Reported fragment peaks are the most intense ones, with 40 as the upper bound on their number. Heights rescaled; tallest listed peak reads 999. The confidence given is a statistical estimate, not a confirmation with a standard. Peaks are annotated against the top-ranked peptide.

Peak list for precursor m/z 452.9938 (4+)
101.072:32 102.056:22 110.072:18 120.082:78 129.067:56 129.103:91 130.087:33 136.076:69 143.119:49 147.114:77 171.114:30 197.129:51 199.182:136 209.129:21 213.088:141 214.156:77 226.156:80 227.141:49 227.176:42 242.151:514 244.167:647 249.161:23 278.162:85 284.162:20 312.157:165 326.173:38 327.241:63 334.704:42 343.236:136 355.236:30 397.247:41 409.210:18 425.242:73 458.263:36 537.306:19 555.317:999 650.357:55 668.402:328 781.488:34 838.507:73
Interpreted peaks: 102.056 [imm E] | 120.082 [imm F] | 129.103 [y1-H2O] | 130.087 [y1-NH3] | 136.076 [imm Y] | 147.114 [y1] | 650.357 [y5]
Best match: KGEEIEIVGGFDKPYK, low, 45% or KGEEIEIVGGFDKYPK, very low, 5% or QLSTTTMAPTSTKNSIK, very low, 5% or anything else, low, 45%
Precursor neutral mass: 1807.946 Da

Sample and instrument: The sample under study is from Candida albicans. Conditions of this sample: material: isolated mitochondria; extract: FASP trypsin digest. The digestion used trypsin. For these measurements the instrument was LTQ Orbitrap Elite and fragmentation was done by HCD.